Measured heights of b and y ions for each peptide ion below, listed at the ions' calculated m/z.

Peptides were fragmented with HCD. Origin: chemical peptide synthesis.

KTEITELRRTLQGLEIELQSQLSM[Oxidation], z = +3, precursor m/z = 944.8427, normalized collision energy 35
166.0532 61 y1
230.1499 2 b2
253.0853 100 y2
366.1693 20 y3
494.2279 2 y4
581.2599 3 y5
702.3668 1 b6
735.4254 3 b12(2+)
763.9361 1 b13(2+)
820.4781 2 b14(2+)
884.9995 15 b15(2+)
941.5414 7 b16(2+)
1006.0627 40 b17(2+)
1062.6047 25 b18(2+)
1126.6340 28 b19(2+)
1127.6531 15 b9
1170.1501 13 b20(2+)
1234.1793 31 b21(2+)
1290.7214 12 b22(2+)
1302.1891 1 y22(2+)
1334.2374 3 b23(2+)

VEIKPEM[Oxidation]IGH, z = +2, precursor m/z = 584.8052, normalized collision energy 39
156.0768 81 y1
213.0982 51 y2
229.1183 100 b2
326.1823 18 y3
342.2024 4 b3
350.1602 6 y6(2+)
414.2076 7 y7(2+)
473.2177 10 y4
602.2603 4 y5
699.3130 38 y6
827.4080 5 y7
843.4280 2 b7
940.4921 2 y8

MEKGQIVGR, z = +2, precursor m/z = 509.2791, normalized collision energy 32
175.1190 24 y1
232.1404 14 y2
261.0904 10 b2
331.2088 14 y3
379.2376 70 y7(2+)
389.1853 4 b3
443.7589 12 y8(2+)
444.2929 14 y4
446.2068 5 b4
572.3515 13 y5
629.3729 100 y6
757.4679 45 y7
886.5105 18 y8

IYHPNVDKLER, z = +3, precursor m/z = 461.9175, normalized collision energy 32
175.1190 32 y1
209.1264 2 y3(2+)
273.1739 6 y4(2+)
277.1547 6 b2
304.1616 12 y2
313.1583 2 b5(2+)
330.6874 2 y5(2+)
380.2216 1 y6(2+)
414.2136 25 b3
417.2456 31 y3
437.2431 9 y7(2+)
485.7694 100 y8(2+)
554.2989 39 y9(2+)
605.3168 2 b10(2+)
625.3093 6 b5
635.8306 10 y10(2+)
660.3675 22 y5
724.3777 2 b6
759.4359 16 y6
839.4046 3 b7
873.4789 19 y7
970.5316 55 y8

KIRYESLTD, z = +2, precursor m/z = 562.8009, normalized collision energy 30
134.0448 16 y1
235.0925 100 y2
389.2163 11 b6(2+)
398.2874 5 b3
445.7584 54 b7(2+)
496.2822 75 b8(2+)
690.3933 13 b5
777.4254 13 b6
883.4156 7 y7
890.5094 75 b7
991.5571 5 b8
996.4996 12 y8

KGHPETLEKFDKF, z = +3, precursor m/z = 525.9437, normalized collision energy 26
166.0863 100 y1
323.1826 40 b3
446.7298 20 b8(2+)
514.2766 40 y8(2+)
556.2766 20 y4
627.3243 100 y10(2+)
641.8250 40 b11(2+)
705.8724 100 b12(2+)
724.3644 80 y12(2+)